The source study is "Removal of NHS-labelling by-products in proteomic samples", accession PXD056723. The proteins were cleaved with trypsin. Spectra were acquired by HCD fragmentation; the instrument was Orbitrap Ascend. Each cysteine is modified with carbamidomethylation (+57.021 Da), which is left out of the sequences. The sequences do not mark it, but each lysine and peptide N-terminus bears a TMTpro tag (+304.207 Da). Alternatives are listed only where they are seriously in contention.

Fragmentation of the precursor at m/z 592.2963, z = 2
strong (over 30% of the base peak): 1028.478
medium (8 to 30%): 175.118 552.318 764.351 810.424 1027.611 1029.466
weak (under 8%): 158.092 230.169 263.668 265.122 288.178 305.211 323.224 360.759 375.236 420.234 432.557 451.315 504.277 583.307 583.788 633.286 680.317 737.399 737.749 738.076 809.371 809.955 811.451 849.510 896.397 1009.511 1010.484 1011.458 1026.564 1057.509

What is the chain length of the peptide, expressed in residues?
7 residues.

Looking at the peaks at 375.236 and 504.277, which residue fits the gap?
With a residue mass of 129.043, glutamate (E) matches the gap of 129.041.

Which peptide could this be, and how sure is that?
DMEESIR [near certain]

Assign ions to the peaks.
175.12: y1, 375.24: y3, 504.28: y4, 764.35: y6, 420.23: b1, 680.32: b3, 809.37: b4, 896.40: b5, 158.09: y1-NH3, 583.31: precursor-H2O^2, 583.79: precursor-NH3^2, 305.21: intact tag

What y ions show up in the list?
y1, y3, y4 and y6.

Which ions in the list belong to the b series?
b1, b3, b4 and b5.

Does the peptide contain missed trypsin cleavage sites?
It has none.